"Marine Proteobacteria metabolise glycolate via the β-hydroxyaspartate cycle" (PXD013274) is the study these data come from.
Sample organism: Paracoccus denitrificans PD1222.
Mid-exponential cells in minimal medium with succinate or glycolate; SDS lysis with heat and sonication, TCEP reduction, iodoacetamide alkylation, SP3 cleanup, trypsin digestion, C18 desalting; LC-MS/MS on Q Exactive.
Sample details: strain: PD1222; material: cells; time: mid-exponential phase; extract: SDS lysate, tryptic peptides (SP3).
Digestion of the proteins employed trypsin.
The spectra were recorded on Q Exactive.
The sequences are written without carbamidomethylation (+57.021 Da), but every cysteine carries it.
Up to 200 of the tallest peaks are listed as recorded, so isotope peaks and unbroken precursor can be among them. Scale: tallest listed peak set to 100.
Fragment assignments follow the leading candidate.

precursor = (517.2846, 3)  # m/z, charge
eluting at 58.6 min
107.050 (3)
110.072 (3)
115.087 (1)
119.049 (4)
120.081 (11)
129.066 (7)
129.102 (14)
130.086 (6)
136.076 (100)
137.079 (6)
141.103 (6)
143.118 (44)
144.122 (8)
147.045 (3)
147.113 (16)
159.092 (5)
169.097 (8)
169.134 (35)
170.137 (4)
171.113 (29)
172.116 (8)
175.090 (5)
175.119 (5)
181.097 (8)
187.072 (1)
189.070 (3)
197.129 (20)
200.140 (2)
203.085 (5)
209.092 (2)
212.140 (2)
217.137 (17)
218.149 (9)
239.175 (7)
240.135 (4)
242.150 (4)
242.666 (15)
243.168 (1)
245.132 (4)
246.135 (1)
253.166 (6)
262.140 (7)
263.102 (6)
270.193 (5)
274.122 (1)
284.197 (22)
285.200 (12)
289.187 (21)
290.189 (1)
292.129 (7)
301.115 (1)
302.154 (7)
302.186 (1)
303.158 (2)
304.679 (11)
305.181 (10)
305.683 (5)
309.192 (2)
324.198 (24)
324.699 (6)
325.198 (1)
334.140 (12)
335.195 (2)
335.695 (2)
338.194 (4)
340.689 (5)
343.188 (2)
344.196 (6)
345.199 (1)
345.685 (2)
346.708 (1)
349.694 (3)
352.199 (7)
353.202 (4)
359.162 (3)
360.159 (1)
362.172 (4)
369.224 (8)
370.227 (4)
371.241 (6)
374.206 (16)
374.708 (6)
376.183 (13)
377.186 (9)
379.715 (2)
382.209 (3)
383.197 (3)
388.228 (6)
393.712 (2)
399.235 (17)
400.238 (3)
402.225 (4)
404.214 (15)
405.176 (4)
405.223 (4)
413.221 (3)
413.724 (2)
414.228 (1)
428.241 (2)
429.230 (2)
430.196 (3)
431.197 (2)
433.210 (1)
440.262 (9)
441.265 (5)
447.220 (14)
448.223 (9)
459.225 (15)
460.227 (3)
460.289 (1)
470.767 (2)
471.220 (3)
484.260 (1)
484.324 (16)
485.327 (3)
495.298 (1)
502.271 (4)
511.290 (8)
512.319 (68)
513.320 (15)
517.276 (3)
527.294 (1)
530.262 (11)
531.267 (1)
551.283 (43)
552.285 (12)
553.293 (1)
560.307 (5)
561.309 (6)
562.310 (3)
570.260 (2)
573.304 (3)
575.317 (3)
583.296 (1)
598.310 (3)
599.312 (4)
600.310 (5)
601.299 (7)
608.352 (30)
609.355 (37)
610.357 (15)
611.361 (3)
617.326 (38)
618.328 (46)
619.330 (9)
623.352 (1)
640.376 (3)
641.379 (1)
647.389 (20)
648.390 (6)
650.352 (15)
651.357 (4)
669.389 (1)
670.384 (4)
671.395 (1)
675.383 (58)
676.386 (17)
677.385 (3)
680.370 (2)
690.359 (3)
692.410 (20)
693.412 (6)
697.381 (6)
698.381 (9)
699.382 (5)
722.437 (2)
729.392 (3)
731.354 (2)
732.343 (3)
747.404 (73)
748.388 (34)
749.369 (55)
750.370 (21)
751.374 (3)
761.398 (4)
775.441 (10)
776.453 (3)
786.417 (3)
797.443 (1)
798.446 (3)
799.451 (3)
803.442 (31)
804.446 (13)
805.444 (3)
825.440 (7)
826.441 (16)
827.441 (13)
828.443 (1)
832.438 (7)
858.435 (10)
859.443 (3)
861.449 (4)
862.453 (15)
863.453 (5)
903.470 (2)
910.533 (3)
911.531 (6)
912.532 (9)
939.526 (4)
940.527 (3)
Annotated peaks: 120.08 immonium F | 129.10 y1-H2O | 130.09 y1-NH3 | 136.08 immonium Y | 137.08 immonium Y isotope | 147.11 y1 | 200.14 y2-H2O | 218.15 y2 | 253.17 b2-NH3 | 270.19 b2 | 289.19 y3 | 290.19 y3 isotope | 334.14 internal-FDA | 338.19 b5 2+ | 344.20 internal-PVF | 345.20 internal-PVF isotope | 362.17 internal-VFD | 371.24 a3 | 374.21 y7 2+ | 374.71 y7 2+ isotope | 382.21 b3-NH3 | 393.71 b6-NH3 2+ | 399.24 b3 | 400.24 b3 isotope | 402.23 b6 2+ | 404.21 y4 | 405.18 internal-FDAA | 429.23 y8-H2O 2+ | 433.21 internal-VFDA | 459.23 internal-PVFD | 460.23 internal-PVFD isotope | 484.32 a4 | 485.33 a4 isotope | 495.30 b4-NH3 | 512.32 b4 | 513.32 b4 isotope | 530.26 internal-PVFDA | 531.27 internal-PVFDA isotope | 551.28 y5 | 552.29 y5 isotope | 553.29 y5 2nd isotope | 601.30 internal-PVFDAA | 647.39 a5 | 648.39 a5 isotope | 650.35 y6 | 651.36 y6 isotope | 675.38 b5 | 676.39 b5 isotope | 677.39 b5 2nd isotope | 729.39 y7-H2O | 747.40 y7 | 775.44 a6 | 786.42 b6-NH3 | 803.44 b6 | 804.45 b6 isotope | 805.44 b6 2nd isotope | 858.44 y8-NH3 | 859.44 y8-NH3 isotope
Putative IDs:
#1 LREIYQPVFDAAK (prob. 0.99)
Mods: none; Formula: C72H112N18O20; Theoretical neutral mass: 1548.8300 Da; Precursor error: +1.3 ppm; Matched intensity: 42%; Cleavages seen: 11 of 12; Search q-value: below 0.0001; Protein: Proline--tRNA ligase (proS, A1B1L0); Position in protein: 438-450; Organism: Paracoccus denitrificans; Measured neutral mass: 1548.832 Da
Likely interfering peptide: WRPTGVQLPAAPPR, charge 3, m/z 515.96; its peaks: 175.12 y1 | 343.19 b2 | 369.22 y3 | 440.26 y4 | 598.31 b5 | 608.35 y6 | 697.38 b6 | 825.44 b7